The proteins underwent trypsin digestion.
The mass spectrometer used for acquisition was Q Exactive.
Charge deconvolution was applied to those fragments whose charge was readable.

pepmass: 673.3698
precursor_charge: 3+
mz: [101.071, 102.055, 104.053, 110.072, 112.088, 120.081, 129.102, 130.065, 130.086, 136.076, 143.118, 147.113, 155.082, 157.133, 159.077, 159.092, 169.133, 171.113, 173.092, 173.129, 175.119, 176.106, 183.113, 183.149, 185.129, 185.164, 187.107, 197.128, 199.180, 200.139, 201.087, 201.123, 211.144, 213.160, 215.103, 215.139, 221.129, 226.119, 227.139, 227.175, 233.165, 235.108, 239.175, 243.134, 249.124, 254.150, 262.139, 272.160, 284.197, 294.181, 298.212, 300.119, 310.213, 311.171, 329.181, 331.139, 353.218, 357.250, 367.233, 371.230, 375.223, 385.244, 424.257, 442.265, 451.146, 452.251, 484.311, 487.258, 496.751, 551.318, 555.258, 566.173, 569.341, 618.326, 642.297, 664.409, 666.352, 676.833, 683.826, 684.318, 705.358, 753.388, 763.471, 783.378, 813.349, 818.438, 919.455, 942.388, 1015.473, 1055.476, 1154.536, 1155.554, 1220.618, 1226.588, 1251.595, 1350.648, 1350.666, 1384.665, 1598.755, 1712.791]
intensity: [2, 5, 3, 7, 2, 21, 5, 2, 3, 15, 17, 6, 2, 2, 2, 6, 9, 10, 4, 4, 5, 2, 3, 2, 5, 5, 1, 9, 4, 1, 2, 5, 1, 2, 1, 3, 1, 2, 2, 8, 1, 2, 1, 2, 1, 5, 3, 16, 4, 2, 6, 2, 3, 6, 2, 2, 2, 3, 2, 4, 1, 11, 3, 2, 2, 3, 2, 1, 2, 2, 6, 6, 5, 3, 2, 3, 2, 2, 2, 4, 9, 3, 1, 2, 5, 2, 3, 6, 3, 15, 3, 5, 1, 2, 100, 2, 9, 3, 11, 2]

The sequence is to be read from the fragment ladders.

The precursor appears at m/z 673.3698 with charge 3+; its neutral mass is 2017.088 Da.

y ladder, read from the C-terminal end, beginning with water plus a proton (19.018):
y1 175.119: +156.101 = R
y(n) 555.258: +380.139 = a gap, not read here
y(n) 813.349: +258.091 = tentatively E + E
y(n) 942.388: +129.039 = E
y(n) 1055.476: +113.088 = L/I
y(n) 1154.536: +99.060 = V
y(n) 1251.595: +97.059 = P
y(n) 1350.666: +99.071 = V
How far from the last y ion to MH+? 667.43 = a gap, not read here

The b series is read from the N-terminus and starts from a proton (1.007):
b2 171.113: +170.106 = a gap that could be A + V, or G + L/I
b3 284.197: +113.084 = L/I
b4 371.230: +87.033 = S
b5 442.265: +71.035 = A

From b 442.265, y 1350.666 and the neutral mass: 226.17 = tentatively L/I + L/I

Result: <170.106>LSA<226.17>VPVLE<258.091><380.139>R, incomplete where a mass is shown. I and L are not distinguished.

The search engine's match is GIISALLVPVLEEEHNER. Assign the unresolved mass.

GI weighs 170.106, for the gap of 170.106.
LL weighs 226.168, for the gap of 226.17.
EE weighs 258.085, for the gap of 258.091.
HNE weighs 380.144, for the gap of 380.139.
The peptide's calculated mass is 2017.084 Da.

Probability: 99%
Peak identities: {"imm E": 102.055, "imm H": 110.072, "imm R-17": 112.088, "a2": 143.118, "b2": 171.113, "y1": 175.119, "ISA-18 internal": 254.150, "ISA internal": 272.160, "b3": 284.197, "ALL internal": 298.212, "LVP internal": 310.213, "b4-18": 353.218, "b4": 371.230, "IISA internal": 385.244, "b5-18": 424.257, "b5": 442.265, "y4": 555.258, "y6": 813.349, "y7": 942.388, "y8": 1055.476, "y9": 1154.536, "y10": 1251.595, "y11": 1350.666}